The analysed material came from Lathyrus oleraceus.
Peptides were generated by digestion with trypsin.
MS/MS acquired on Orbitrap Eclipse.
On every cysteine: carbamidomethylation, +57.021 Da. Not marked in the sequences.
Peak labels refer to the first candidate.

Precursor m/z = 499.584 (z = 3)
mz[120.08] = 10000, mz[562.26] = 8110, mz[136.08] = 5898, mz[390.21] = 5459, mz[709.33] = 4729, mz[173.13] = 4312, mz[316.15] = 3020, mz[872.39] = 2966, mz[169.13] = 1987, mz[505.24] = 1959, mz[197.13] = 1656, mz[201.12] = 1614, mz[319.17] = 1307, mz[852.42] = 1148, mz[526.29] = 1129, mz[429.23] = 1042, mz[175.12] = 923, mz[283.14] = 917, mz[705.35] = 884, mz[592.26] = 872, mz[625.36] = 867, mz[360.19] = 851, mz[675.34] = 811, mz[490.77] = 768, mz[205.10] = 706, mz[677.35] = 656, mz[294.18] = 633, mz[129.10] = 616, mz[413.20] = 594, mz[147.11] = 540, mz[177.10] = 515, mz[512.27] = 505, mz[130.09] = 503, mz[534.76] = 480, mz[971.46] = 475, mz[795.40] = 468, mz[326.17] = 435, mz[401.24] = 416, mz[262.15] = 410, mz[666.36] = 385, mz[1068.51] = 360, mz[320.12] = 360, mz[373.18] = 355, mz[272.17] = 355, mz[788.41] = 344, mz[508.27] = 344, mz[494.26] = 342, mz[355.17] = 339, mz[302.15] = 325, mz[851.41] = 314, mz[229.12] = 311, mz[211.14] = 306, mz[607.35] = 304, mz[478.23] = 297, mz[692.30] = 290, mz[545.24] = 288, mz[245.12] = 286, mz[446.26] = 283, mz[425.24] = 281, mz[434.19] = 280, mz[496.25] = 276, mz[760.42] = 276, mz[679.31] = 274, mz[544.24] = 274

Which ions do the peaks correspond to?
120.08 [Imm-F], 136.08 [Imm-Y], 169.13 [int PV-CO], 173.13 [a2], 175.12 [y1], 177.10 [int FG-CO], 197.13 [int PV], 201.12 [b2], 205.10 [int FG], 211.14 [int LP], 229.12 [int LD], 245.12 [y2-NH3], 262.15 [y2], 302.15 [y3-NH3], 316.15 [b3], 319.17 [y3], 320.12 [int FGD], 326.17 [int DLP], 355.17 [y7²⁺], 360.19 [int PVY], 373.18 [y4-NH3], 390.21 [y4], 401.24 [a4], 425.24 [int DLPV], 429.23 [b4], 505.24 [y5], 508.27 [b5-H2O], 526.29 [b5], 534.76 [y10²⁺], 544.24 [y6-H2O], 545.24 [y6-NH3], 562.26 [y6], 607.35 [b6-H2O], 625.36 [b6], 679.31 [int PVYFGD], 692.30 [y7-NH3], 709.33 [y7], 760.42 [a7], 788.41 [b7], 872.39 [y8], 971.46 [y9], 1068.51 [y10]

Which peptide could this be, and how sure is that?
SLDLPVYFGDAGSR
Probability: 0.99

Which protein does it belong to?
K(+) efflux antiporter 2 (KIW84_045189, A0A9D4XHX9, Pisum sativum), residues 1022 to 1035.

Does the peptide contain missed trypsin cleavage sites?
There are none.